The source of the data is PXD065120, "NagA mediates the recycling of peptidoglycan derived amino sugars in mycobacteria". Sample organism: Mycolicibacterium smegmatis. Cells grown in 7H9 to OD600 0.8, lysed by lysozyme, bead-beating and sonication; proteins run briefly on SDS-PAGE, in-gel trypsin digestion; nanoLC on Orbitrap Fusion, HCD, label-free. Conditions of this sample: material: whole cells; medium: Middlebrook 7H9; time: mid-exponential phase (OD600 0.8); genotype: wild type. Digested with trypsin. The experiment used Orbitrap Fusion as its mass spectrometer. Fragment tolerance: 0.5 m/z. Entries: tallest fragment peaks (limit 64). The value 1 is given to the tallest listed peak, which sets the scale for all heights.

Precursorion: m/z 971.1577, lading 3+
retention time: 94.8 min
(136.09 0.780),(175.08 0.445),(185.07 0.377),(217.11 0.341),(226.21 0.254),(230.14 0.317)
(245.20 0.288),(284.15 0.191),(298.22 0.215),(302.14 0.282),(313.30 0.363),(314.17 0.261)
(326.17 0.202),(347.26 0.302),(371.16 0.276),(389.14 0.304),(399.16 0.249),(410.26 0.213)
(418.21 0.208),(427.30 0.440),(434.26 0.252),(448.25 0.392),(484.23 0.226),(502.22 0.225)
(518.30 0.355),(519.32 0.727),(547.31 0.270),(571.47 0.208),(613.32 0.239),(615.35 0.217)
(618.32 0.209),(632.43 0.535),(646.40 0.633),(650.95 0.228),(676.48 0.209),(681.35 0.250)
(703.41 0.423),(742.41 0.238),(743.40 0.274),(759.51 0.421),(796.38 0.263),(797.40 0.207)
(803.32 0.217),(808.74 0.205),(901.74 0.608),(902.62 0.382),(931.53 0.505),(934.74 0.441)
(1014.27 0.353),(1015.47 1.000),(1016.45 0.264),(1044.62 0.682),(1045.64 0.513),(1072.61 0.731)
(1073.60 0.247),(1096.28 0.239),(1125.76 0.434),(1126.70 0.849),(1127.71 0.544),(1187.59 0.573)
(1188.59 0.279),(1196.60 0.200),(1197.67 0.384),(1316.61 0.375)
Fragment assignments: y1 at 175.08, y3 at 347.26, y4 at 448.25, y5 at 519.32, y6 at 632.43, y7 at 703.41, y10 at 1015.47, y11 at 1072.61, y12 at 1187.59, y13 at 1316.61, y18++ at 934.74, b3 at 226.21, b5 at 434.26, b6 at 547.31, b7 at 646.40, b8 at 759.51, b10 at 931.53, b11 at 1044.62, b12++ at 571.47, y5-NH3 at 502.22, y6-NH3 at 615.35, b22-H2O++ at 1096.28, immonium Y at 136.09, y10 iso1 at 1016.45, b11 iso1 at 1045.64, y11 iso1 at 1073.60, y12 iso1 at 1188.59
Leading candidate: GAPHALVIGDLPFGSYEDGPSQALATATR 0.99
Molecular formula: C129H199N35O42 | Theoretical neutral mass: 2910.4512 Da | Backbone bonds with an ion: 18 of 28 | Protein match: 3-methyl-2-oxobutanoate hydroxymethyltransferase (panB, A0R087) | Organism: Mycolicibacterium smegmatis | Neutral mass: 2910.451 Da | Residues whose order the peaks leave open: G1-P3, H4-A5, G9-D10, F13-Y16, P20-Q22, A27-T28